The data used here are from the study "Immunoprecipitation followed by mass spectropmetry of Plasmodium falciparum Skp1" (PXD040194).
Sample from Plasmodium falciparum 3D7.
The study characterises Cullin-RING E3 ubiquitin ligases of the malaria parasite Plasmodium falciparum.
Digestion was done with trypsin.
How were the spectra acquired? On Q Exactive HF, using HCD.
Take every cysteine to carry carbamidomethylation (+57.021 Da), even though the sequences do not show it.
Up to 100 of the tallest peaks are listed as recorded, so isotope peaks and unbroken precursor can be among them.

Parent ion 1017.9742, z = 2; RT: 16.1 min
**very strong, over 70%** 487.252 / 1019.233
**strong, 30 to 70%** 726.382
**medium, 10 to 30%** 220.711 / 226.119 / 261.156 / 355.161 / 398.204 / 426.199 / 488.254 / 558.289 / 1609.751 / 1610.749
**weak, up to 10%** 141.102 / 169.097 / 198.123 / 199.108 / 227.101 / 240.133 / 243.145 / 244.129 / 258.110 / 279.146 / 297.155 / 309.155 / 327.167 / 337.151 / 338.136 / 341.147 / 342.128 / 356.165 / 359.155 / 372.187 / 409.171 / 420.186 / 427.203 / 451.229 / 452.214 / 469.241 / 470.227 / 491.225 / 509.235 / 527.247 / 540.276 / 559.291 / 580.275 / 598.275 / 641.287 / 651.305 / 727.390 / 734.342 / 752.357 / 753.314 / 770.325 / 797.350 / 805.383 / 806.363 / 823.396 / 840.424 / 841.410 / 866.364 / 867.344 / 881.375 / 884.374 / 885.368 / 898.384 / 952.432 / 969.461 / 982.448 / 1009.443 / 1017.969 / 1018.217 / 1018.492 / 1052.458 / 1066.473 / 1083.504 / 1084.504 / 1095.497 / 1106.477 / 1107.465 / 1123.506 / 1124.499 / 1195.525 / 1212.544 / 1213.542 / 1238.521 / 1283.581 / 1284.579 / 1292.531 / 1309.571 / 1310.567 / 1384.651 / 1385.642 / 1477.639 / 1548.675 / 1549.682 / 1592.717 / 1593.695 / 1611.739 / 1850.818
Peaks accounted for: 141.102 a2+, 169.097 b2+, 198.123 int PQ-CO, 199.108 int EP-CO, 226.119 int PQ, 227.101 int EP, 240.133 int PAA, 243.145 y2-H2O+, 244.129 y2-NH3+, 258.110 int QE, 261.156 y2+, 279.146 b3-H2O+, 297.155 b3+, 309.155 int PQT-H2O, 327.167 int PQT, 337.151 int PQE-H2O, 341.147 int ENP, 355.161 int PQE, 356.165 int PQE isotope, 372.187 y3-H2O+, 398.204 a4+, 409.171 b4-NH3+, 426.199 b4+, 427.203 b4+ isotope, 452.214 int PQEP, 469.241 y4-H2O+, 470.227 y4-NH3+, 487.252 y4+, 488.254 y4+ isotope, 527.247 int PQTAE, 540.276 y5-H2O+, 558.289 y5+, 559.291 y5+ isotope, 580.275 int PQEPQ, 598.275 y11-NH3++, 641.287 int PQTAEN, 651.305 b6+, 726.382 y7+, 727.390 y7+ isotope, 734.342 b7-H2O+, 752.357 b7+, 805.383 y15++, 806.363 b8-NH3+, 823.396 b8+, 840.424 y8+, 952.432 b9+, 969.461 y9+, 982.448 y18++, 1009.443 precursor-NH3++, 1017.969 precursor++, 1066.473 b10+, 1083.504 y10+, 1084.504 y10+ isotope, 1195.525 b11+, 1212.544 y11+, 1213.542 y11+ isotope, 1283.581 y12+, 1284.579 y12+ isotope, 1292.531 b12-NH3+, 1309.571 b12+, 1310.567 b12+ isotope, 1384.651 y13+, 1477.639 b14+, 1548.675 b15+, 1549.682 b15+ isotope, 1592.717 y15-NH3+, 1609.751 y15+, 1610.749 y15+ isotope, 1611.739 y15+ 2nd isotope
Proposed peptide: APQEPQTAENENPAAPENK
P(correct): 0.99
Alternative assignments: nothing close
Modified residues: none
Precursor mass error: +2.4 ppm
Intensity explained: 74%
Bonds covered: 14 of 18
Measured neutral mass: 2033.934 Da